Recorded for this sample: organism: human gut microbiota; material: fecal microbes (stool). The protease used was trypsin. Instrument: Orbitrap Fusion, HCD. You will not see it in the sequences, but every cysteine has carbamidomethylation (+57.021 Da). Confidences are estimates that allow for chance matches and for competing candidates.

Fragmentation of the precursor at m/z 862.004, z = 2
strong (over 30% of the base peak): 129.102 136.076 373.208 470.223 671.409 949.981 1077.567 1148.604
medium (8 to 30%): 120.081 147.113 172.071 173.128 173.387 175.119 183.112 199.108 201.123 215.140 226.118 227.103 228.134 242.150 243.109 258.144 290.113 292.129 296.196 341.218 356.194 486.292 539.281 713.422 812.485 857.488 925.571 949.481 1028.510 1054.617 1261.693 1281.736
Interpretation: VTIQNLEIVQVIPEK, near certain
PTMs: none
Matched intensity: 41%
Neutral mass: 1721.993 Da
Explained peaks:
- y(1)-H2O, 129.102
- y(1), 147.113
- a(2), 173.128
- b(2)-H2O, 183.112
- b(2), 201.123
- y(2)-H2O, 258.144
- b(3)-H2O, 296.196
- internal IVQ, 341.218
- internal IQN, 356.194
- y(3), 373.208
- y(4), 486.292
- b(5)-NH3, 539.281
- y(6), 713.422
- y(7), 812.485
- y(8), 925.571
- y(9), 1054.617
- y(11), 1281.736